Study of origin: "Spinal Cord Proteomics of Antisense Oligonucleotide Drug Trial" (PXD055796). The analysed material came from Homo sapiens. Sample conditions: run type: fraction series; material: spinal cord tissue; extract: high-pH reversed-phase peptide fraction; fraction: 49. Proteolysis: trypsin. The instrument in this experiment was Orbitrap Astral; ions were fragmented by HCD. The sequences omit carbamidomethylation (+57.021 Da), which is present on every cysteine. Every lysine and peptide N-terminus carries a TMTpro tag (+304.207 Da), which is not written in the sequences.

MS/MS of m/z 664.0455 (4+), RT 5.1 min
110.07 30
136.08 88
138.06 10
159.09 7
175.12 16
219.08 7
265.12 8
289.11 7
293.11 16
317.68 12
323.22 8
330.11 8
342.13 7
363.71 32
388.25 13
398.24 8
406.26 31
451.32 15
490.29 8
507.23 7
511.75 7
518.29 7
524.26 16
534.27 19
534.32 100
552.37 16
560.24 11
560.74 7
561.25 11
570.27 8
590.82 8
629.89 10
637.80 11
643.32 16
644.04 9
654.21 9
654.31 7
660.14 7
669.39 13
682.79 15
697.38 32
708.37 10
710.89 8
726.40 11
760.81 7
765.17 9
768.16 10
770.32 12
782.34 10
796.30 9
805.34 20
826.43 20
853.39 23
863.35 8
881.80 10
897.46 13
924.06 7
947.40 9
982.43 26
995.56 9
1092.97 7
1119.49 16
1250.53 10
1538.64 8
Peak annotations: 110.07 immonium H, 136.08 immonium Y, 159.09 immonium W, 175.12 y1, 219.08 internal AM(+15.99), 265.12 internal YE-CO, 289.11 internal SSN, 293.11 internal YE, 406.26 b1, 507.23 y3-NH3, 524.26 y3, 534.32 b2, 560.24 y8^2+, 669.39 a3, 682.79 y10^2+, 697.38 b3, 760.81 y12-H2O^2+, 782.34 y5, 805.34 y13^2+, 826.43 b4, 853.39 y6, 897.46 b5, 982.43 y7, 1119.49 y8, 1250.53 y9, 1538.64 y12
Candidate sequences: {"TQYEAM(+15.99)ASSNMHEAEEWYR": "almost certain, 99%"}
Elemental formula: C107[13C]7H166N28[15N]2O39S2; Explained intensity: 59%; Bonds covered: 15 of 18; From protein: Glial fibrillary acidic protein (GFAP, P14136); Residues: 240-258; Neutral mass: 2652.153 Da; Residues whose order the peaks leave open: W17-Y18